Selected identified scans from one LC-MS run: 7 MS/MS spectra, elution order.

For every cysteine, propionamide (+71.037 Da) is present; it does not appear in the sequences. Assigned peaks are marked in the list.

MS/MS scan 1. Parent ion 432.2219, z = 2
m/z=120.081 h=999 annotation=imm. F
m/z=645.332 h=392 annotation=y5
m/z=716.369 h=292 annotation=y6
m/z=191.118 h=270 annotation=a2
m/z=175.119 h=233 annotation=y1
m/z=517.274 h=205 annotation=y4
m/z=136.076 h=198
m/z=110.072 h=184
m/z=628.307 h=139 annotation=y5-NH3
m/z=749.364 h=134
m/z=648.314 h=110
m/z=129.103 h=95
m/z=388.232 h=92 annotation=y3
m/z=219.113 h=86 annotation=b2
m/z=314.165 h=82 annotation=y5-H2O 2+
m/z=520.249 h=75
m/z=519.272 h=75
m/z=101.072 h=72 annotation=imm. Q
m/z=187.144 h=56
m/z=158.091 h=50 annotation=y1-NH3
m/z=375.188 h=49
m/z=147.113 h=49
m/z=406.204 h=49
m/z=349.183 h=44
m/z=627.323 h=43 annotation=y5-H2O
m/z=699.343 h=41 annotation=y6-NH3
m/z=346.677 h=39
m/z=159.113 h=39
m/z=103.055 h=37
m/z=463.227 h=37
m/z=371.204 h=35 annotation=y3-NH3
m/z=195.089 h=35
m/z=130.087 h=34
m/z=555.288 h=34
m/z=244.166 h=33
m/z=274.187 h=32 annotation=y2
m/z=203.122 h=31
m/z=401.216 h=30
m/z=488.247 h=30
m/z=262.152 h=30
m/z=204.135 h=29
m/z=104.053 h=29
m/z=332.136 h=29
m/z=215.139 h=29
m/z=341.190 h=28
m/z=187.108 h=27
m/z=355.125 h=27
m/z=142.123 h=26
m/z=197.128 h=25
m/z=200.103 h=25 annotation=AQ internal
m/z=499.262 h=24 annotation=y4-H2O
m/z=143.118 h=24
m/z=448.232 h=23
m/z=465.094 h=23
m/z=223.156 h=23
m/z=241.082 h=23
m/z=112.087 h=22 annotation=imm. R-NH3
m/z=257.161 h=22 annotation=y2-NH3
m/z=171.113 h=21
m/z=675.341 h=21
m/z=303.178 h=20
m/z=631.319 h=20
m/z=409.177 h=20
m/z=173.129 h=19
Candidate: FAQENVR 99%
PTMs: none

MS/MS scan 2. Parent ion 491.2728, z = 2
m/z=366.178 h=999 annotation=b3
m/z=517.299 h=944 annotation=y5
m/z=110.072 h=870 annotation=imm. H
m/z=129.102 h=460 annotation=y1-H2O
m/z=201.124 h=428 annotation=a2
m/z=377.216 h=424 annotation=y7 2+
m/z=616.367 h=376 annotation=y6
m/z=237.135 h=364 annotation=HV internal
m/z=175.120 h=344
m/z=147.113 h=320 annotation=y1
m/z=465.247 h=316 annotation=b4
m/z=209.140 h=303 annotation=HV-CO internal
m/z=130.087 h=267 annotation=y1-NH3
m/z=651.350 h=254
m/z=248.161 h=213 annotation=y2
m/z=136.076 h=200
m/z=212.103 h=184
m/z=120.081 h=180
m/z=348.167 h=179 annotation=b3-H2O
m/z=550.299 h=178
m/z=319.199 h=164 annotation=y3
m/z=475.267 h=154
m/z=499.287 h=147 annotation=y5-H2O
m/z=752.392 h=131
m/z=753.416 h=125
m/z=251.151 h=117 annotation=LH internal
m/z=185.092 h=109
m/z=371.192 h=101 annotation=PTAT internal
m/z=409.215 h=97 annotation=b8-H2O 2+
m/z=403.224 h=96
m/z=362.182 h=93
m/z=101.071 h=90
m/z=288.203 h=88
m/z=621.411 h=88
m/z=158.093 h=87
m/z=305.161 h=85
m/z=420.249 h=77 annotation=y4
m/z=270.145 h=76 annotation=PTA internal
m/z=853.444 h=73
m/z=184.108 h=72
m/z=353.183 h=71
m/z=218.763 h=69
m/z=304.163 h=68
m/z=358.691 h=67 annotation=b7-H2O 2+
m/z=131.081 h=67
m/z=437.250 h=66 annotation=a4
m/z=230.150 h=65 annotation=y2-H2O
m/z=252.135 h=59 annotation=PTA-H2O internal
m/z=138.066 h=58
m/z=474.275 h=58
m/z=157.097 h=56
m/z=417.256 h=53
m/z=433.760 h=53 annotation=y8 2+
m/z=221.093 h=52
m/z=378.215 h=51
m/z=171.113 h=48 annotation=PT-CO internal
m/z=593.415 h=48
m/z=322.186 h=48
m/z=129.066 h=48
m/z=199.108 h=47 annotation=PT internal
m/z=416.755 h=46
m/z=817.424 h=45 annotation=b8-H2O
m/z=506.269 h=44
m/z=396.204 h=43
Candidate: DLHVPTATK 99%
PTMs: none
Likely also present: GATTTFVER (2+, m/z 491.25): b2 129.066, y1 175.120, y2 304.163, y4 550.299, y5 651.350, y6 752.392, y7 853.444

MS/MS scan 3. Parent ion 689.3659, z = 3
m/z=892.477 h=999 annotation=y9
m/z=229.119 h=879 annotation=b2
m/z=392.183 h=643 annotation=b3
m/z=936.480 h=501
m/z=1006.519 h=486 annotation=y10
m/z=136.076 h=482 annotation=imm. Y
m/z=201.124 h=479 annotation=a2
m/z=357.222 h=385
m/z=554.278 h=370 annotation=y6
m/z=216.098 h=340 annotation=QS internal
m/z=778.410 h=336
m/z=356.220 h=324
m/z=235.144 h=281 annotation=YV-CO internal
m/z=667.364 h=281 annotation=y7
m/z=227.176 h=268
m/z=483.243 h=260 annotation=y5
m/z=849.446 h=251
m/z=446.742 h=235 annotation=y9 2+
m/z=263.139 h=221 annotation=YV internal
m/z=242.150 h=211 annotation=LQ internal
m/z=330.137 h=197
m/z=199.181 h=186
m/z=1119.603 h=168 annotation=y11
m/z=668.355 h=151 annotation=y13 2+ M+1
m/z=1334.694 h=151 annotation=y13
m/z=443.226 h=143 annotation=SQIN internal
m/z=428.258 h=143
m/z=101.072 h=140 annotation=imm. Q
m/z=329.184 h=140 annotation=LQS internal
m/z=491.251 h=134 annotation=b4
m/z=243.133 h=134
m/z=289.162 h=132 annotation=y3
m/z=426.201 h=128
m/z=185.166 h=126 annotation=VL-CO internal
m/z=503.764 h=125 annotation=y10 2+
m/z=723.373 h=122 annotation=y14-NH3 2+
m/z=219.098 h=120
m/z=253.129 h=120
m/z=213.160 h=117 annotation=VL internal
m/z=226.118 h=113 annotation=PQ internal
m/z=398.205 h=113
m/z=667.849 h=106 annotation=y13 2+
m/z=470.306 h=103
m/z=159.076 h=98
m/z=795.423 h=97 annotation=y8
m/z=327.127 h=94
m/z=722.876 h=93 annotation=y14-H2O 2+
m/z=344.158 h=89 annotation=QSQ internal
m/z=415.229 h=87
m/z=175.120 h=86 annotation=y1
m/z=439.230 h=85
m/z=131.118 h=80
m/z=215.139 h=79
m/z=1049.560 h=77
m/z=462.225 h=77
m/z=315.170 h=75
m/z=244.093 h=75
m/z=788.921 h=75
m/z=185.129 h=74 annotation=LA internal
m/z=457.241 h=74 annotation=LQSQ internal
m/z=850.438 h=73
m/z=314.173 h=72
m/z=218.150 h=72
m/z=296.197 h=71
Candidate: VEYVLQSQINPQLAGHGGR 99%
PTMs: none

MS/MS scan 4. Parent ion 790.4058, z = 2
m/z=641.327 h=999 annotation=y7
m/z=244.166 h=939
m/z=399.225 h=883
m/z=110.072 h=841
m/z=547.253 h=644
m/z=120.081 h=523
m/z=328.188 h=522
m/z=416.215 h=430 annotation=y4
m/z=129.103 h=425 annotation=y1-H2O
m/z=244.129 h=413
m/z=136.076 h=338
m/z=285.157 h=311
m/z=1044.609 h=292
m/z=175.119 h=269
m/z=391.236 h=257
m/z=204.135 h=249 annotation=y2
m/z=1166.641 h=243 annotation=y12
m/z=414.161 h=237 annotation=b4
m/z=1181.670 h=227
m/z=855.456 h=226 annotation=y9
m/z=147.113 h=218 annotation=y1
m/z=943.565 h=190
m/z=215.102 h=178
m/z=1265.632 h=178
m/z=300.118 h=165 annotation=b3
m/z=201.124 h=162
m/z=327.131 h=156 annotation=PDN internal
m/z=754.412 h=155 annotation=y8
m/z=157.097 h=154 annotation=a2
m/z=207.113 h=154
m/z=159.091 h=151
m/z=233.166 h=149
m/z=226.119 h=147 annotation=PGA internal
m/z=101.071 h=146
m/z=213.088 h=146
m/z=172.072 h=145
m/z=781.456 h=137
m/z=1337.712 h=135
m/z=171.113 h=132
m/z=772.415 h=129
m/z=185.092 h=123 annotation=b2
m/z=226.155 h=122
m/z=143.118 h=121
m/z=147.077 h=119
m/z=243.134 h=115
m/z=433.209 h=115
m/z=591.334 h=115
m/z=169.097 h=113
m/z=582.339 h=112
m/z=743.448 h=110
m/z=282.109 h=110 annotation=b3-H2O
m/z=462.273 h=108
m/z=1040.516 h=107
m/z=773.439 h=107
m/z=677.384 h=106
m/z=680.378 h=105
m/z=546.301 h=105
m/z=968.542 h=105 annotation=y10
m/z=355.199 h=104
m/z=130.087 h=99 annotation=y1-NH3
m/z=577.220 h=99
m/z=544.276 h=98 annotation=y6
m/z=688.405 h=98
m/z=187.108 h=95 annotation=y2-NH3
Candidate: SPDNPTLTLPGAPDGK 99%
PTMs: none

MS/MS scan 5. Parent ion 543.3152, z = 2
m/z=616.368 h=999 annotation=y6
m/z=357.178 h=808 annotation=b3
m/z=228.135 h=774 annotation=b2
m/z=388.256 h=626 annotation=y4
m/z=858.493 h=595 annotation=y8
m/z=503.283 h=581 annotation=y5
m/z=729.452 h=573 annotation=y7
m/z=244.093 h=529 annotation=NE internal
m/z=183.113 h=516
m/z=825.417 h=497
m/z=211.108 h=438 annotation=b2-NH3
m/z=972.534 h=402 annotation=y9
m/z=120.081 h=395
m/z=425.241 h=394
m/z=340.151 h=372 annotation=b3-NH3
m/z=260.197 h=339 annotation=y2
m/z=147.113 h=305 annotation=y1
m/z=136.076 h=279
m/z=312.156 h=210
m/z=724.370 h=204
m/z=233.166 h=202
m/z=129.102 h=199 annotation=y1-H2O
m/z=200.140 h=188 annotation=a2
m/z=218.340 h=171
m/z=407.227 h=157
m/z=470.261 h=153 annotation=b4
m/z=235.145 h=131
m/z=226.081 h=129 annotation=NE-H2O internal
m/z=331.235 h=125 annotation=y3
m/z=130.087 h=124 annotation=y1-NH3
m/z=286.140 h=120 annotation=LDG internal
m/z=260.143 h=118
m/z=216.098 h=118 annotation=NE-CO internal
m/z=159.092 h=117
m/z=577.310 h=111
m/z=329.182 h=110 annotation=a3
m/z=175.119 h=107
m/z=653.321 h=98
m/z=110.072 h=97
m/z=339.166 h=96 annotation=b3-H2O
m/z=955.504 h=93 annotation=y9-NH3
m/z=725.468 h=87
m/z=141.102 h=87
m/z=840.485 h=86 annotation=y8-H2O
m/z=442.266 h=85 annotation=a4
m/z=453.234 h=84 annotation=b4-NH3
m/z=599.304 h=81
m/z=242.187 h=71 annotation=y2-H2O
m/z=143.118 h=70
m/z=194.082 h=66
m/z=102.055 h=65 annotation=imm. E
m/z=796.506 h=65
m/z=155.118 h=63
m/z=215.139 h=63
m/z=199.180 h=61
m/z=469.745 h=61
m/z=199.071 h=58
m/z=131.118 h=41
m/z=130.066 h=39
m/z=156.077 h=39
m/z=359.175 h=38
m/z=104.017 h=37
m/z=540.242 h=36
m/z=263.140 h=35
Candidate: LNELLDGALK 99%
PTMs: none

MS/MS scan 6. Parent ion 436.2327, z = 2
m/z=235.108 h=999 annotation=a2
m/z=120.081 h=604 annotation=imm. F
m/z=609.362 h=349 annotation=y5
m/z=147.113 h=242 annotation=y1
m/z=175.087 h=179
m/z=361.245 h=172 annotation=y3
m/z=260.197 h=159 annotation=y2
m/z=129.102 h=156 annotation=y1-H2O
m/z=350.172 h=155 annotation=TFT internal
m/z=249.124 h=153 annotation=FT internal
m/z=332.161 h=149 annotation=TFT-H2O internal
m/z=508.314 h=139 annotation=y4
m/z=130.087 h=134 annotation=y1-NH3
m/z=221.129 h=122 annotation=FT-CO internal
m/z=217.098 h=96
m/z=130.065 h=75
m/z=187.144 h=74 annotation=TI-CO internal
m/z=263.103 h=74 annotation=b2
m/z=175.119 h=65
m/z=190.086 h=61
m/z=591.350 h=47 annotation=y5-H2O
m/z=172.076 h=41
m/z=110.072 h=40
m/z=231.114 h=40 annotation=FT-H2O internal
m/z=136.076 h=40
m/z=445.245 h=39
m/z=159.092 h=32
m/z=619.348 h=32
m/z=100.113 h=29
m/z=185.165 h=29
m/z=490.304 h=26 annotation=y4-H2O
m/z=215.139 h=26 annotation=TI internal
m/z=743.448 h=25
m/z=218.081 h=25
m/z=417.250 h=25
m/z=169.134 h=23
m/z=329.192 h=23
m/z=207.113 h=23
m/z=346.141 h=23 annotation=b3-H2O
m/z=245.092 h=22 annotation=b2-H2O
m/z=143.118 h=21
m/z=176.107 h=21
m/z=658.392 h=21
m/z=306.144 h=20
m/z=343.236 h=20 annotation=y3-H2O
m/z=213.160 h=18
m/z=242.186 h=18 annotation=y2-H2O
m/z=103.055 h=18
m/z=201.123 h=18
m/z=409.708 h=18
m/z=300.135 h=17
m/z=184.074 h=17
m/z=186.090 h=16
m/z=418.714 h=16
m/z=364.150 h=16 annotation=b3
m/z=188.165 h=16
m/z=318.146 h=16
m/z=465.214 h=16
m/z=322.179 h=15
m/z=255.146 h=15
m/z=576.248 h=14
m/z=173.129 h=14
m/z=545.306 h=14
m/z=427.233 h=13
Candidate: DFTFTIK 99%
PTMs: none

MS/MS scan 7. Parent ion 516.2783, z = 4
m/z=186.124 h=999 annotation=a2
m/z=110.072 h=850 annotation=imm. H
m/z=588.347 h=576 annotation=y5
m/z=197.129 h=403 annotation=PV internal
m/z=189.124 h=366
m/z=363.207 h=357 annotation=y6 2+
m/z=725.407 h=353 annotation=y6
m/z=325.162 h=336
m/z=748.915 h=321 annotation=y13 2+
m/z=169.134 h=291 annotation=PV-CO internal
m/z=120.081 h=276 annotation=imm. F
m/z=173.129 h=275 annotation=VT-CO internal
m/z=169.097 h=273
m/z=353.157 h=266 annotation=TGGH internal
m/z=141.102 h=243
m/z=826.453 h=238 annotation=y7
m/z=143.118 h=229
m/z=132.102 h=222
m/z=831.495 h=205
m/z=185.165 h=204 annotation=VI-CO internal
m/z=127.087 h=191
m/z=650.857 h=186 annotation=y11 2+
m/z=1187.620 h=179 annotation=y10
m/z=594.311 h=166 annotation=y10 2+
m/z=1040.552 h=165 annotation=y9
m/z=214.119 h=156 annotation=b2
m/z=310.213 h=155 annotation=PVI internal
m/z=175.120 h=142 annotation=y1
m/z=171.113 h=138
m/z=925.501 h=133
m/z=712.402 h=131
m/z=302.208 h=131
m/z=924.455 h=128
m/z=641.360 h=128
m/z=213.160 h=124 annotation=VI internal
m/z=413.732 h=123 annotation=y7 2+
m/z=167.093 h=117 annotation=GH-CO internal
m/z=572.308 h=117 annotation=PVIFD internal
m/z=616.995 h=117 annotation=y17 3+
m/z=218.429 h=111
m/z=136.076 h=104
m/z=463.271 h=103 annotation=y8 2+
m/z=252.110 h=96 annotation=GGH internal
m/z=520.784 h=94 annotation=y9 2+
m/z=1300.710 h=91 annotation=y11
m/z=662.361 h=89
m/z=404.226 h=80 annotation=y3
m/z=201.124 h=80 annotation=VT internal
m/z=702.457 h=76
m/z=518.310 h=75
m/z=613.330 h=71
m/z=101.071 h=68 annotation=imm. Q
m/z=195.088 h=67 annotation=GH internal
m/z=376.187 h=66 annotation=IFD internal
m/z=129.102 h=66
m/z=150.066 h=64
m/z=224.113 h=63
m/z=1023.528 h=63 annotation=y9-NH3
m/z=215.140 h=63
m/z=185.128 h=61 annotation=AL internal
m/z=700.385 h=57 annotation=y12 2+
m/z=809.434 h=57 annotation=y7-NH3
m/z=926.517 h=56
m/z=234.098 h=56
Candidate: NVTGGHPVIFDVTHALQTR 99%
PTMs: none

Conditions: The proteins underwent trypsin digestion. The spectra were recorded on Q Exactive.